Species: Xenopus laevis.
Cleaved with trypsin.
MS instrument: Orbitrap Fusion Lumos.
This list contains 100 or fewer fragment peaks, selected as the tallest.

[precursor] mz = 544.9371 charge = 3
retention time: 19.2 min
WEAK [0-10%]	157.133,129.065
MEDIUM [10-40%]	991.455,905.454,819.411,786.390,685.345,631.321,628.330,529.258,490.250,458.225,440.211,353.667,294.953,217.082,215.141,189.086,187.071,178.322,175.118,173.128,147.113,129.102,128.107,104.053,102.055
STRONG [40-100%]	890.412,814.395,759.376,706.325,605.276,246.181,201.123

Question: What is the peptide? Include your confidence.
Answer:
1. DDKVAVGELTDEDVK | 0.99

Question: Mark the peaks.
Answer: 102.055 (Imm-E) | 129.102 (y1-H2O) | 147.113 (y1) | 187.071 (int. GE) | 189.086 (int. TD-CO) | 215.141 (int. LT) | 217.082 (int. TD) | 246.181 (y2) | 353.667 (y6++) | 440.211 (b4-H2O) | 458.225 (b4) | 490.250 (y4) | 529.258 (b5) | 605.276 (y5) | 628.330 (b6) | 685.345 (b7) | 706.325 (y6) | 814.395 (b8) | 819.411 (y7)

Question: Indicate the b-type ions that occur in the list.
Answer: b4, b5, b6, b7 and b8.

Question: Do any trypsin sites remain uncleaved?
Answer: The enzyme failed to cut after K3, giving a count of 1.

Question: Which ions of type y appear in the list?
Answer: y1, y2, y4, y5, y6 and y7.